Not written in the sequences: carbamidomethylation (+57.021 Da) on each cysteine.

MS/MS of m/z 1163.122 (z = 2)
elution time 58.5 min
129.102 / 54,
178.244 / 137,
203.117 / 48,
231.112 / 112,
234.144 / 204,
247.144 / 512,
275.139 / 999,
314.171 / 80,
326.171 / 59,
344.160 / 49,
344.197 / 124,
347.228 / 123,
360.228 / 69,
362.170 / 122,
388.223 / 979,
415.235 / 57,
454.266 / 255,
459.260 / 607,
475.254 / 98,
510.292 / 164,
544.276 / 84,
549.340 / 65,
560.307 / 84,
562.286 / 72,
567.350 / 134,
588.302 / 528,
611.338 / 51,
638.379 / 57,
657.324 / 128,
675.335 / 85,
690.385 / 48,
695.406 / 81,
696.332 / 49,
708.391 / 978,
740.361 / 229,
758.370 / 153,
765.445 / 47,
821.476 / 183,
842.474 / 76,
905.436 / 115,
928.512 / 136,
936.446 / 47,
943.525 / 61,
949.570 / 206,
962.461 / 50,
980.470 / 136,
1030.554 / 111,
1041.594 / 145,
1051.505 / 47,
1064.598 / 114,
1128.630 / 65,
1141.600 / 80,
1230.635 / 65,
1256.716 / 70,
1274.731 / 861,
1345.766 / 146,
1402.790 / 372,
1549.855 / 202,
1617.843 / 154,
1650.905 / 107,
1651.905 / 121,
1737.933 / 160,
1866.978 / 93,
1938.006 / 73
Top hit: [Delta:H(2)C(2)]-TFLAESTFGAPLDKLPTYLSK (confidence 90%)
PTMs: an acetaldehyde adduct on the N-terminus | Theoretical neutral mass: 2324.2304 Da | Share of listed intensity explained: 84% | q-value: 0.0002 | Neutral mass: 2324.229 Da | Order taken from the database: T1-F2, P11-L12, S20-K21
Ion assignments: b2 275.139, b3 388.223, y6 708.391, y11 1274.731, b4 459.260, b5 588.302, a2 247.144, y13 1402.790, internal-PLDK 454.266, y8 949.570, y2 234.144, y14 1549.855, y7 821.476, y4 510.292, y16 1737.933, b15 1617.843, b7-H2O 758.370, y12 1345.766, b9 980.470, internal-PLDKL 567.350, b6-H2O 657.324, y3 347.228, internal-PTY 362.170, y15 M+1 1651.905, b8-H2O 905.436, y9 1064.598, y15 1650.905, internal-LPTY 475.254, y17 1866.978, b6 675.335, a5 560.307, internal-LAE 314.171, y18 1938.006, internal-PTYLS 562.286, y11-H2O 1256.716, a3 360.228, internal-PLD 326.171, y1-H2O 129.102, y5 611.338, b9-H2O 962.461, internal-PTY-H2O 344.160, y6-H2O 690.385, b10 1051.505

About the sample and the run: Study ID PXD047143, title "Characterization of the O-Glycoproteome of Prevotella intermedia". The sample was obtained from Prevotella intermedia ATCC 25611 = DSM 20706. Proteins were subjected to digestion with trypsin. Instrument for these spectra: Orbitrap Fusion Lumos.